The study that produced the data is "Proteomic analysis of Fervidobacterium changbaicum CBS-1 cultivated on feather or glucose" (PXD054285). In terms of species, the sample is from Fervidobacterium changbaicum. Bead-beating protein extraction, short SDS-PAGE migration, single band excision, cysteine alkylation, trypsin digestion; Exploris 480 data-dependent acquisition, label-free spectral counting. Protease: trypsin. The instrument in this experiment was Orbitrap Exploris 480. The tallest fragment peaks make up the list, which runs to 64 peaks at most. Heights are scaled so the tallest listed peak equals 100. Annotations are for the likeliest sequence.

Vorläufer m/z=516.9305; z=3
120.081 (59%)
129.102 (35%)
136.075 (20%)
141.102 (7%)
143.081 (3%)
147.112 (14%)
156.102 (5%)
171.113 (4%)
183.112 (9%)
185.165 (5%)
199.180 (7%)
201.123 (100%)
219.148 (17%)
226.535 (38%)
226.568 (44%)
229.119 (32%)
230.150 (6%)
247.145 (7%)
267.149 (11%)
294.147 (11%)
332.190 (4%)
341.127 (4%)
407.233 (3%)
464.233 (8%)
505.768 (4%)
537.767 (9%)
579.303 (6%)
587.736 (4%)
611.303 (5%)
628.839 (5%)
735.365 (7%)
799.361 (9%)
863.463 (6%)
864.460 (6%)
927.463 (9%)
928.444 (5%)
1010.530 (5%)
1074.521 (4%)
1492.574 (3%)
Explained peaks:
| m/z | ion |
|---|---|
| 147.112 | y1 +K |
| 294.147 | y2 +M(ox) |
| 407.233 | y3 +L |
| 799.361 | y6 +DNY |
| 927.463 | y7 +K |
| 464.233 | y7++ |
| 1074.521 | y8 +F |
| 537.767 | y8++ |
| 611.303 | y9++ +F |
| 229.119 | b2 +DL |
| 129.102 | y1-H2O |
| 230.150 | y2-CH4SO |
| 735.365 | y6-CH4SO |
| 863.463 | y7-CH4SO |
| 1010.530 | y8-CH4SO |
| 505.768 | y8-CH4SO++ |
| 579.303 | y9-CH4SO++ |
| 201.123 | a2 |
| 219.148 | int(VF-CO) |
| 247.145 | int(VF) |
| 120.081 | imm F |
| 136.075 | imm Y |
| 864.460 | y7-CH4SO iso1 |
Likeliest peptide: DLVFFKDNYLM(ox)K, 99%
Mods: oxidation on M11
Calculated monoisotopic mass: 1547.7694 Da
Cleavages seen: 8 of 11
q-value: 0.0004
From protein: YeeE/YedE family protein (CBS1_01885, A0ABX5QQ89)
Organism: Fervidobacterium changbaicum
Neutral mass: 1547.770 Da